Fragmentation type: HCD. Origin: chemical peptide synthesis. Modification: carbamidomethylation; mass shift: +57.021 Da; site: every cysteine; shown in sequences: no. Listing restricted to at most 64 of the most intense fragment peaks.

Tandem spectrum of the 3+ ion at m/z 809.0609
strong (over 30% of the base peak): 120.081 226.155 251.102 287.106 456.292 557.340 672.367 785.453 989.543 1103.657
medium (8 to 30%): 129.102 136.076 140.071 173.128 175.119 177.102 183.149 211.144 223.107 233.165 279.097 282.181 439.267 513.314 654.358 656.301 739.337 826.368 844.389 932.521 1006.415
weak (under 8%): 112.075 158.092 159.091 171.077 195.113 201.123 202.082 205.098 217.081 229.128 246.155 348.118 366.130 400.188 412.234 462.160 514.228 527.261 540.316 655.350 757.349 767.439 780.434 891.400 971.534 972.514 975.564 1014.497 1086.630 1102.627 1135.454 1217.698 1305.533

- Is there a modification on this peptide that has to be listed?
  No, nothing to report.

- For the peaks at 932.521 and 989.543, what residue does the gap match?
  Delta = 57.022; match: glycine (G) (residue mass 57.021).

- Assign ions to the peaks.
  175.119 y1 +R; 246.155 y2 +A; 456.292 y4 +PL; 557.340 y5 +T; 672.367 y6 +D; 785.453 y7 +L; 932.521 y8 +F; 989.543 y9 +G; 1102.627 y10 +L; 279.097 b2 +DY; 366.130 b3 +S; 891.400 b7; 158.092 y1-NH3; 229.128 y2-NH3; 439.267 y4-NH3; 540.316 y5-NH3; 654.358 y6-H2O; 767.439 y7-H2O; 971.534 y9-H2O; 972.514 y9-NH3; 348.118 b3-H2O; 462.160 b4-H2O; 1305.533 b11-H2O; 251.102 a2; 173.128 internal SL-CO; 177.102 internal GF-CO; 183.149 internal PL-CO; 201.123 internal SL; 202.082 internal SN; 205.098 internal GF; 211.144 internal PL; 217.081 internal DT; 226.155 internal PK; 282.181 internal PLA; 412.234 internal PKW; 527.261 internal PKWD; 656.301 internal PKWDE; 757.349 internal PKWDET; 120.081 imm(F); 136.076 imm(Y); 159.091 imm(W)

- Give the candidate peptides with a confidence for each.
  {"DYSNPKWDETSLGFLDTPLAR": 0.99}

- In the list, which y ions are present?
  y1, y2, y4, y5, y6, y7, y8, y9 and y10.

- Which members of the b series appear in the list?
  b2, b3 and b7.

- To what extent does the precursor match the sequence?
  Referenced to the computed m/z of 809.0605, the error is +0.5 ppm.

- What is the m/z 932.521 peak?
  You are looking at y8 at m/z 932.521, which corresponds to the last 8 residues (FLDTPLAR), charge 1+.